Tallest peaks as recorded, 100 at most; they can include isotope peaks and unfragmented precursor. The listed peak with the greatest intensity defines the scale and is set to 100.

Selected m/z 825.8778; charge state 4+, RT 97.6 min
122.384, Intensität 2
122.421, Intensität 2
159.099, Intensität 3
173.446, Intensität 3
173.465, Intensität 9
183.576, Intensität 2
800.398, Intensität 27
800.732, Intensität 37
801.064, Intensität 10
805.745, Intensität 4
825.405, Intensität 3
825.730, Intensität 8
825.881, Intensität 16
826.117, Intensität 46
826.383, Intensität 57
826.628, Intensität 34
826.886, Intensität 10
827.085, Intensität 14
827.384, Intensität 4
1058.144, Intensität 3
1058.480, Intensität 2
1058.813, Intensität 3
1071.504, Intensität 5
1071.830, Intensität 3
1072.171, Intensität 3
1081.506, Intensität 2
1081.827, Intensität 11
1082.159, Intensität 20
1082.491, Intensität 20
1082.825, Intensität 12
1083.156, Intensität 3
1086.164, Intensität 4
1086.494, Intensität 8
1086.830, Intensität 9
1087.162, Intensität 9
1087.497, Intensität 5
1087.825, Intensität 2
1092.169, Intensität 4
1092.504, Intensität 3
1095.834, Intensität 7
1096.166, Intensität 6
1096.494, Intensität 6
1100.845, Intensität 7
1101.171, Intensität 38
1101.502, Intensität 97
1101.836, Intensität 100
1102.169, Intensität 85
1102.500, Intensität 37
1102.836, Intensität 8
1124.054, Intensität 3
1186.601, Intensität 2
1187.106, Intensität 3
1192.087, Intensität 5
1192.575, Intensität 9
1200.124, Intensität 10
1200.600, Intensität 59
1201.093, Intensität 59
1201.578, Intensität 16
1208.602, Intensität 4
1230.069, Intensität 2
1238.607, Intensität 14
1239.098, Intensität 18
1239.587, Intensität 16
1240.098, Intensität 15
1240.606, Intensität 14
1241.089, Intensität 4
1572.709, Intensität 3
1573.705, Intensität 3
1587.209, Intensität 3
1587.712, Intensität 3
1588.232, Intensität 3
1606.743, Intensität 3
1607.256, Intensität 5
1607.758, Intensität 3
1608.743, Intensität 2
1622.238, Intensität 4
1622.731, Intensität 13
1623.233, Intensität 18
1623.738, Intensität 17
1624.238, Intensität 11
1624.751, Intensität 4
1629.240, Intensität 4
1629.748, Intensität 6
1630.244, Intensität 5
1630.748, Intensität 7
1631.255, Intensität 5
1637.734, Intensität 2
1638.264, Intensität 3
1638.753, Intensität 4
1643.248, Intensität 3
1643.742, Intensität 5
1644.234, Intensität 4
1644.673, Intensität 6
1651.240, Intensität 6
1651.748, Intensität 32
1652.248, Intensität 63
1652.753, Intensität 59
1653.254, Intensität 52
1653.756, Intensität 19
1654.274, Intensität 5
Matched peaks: 159.099 (z1)
Best candidate: (+42.01)-AEEQDFAQLC(+57.02)RLPTQPSHSHC(+57.02)VNNTYR
Chance of being right: 60%
Next best: none
Measured neutral mass: 3299.482 Da

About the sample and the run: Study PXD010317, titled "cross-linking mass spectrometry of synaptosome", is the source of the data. Sample species: Mus musculus. Cleavage enzyme: trypsin. Precursors were fragmented using ETD; instrument: LTQ Orbitrap Elite.